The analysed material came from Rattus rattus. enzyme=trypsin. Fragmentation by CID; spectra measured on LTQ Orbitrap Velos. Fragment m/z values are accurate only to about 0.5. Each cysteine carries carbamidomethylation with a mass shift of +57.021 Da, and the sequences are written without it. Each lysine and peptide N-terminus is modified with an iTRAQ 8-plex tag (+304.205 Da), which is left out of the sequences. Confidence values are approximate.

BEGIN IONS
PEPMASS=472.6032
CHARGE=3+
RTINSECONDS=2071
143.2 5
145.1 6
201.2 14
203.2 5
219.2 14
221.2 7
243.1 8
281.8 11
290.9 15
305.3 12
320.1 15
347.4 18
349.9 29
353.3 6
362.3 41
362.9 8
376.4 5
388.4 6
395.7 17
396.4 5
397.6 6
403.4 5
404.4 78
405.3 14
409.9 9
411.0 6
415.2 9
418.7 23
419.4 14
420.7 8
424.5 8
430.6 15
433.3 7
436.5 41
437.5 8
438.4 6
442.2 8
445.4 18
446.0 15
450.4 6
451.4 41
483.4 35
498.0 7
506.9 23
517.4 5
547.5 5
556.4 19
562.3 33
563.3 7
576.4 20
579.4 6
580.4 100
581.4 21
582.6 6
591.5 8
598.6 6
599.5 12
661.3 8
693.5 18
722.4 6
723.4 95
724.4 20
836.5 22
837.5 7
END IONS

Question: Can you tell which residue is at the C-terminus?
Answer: Lysine, symbol K.

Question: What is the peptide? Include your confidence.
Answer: VGDM[+15.9949]LEK, 95%

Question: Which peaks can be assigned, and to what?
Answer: 451.4 y1; 580.4 y2; 290.9 y2²⁺; 693.5 y3; 347.4 y3²⁺; 420.7 y4²⁺; 506.9 y6²⁺; 404.4 b1; 576.4 b3; 723.4 b4; 362.3 b4²⁺; 836.5 b5; 418.7 b5²⁺; 483.4 b6²⁺; 353.3 b4-H2O²⁺; 409.9 b5-H2O²⁺; 376.4 a1; 405.3 b1 iso1; 581.4 y2 iso1; 724.4 b4 iso1; 837.5 b5 iso1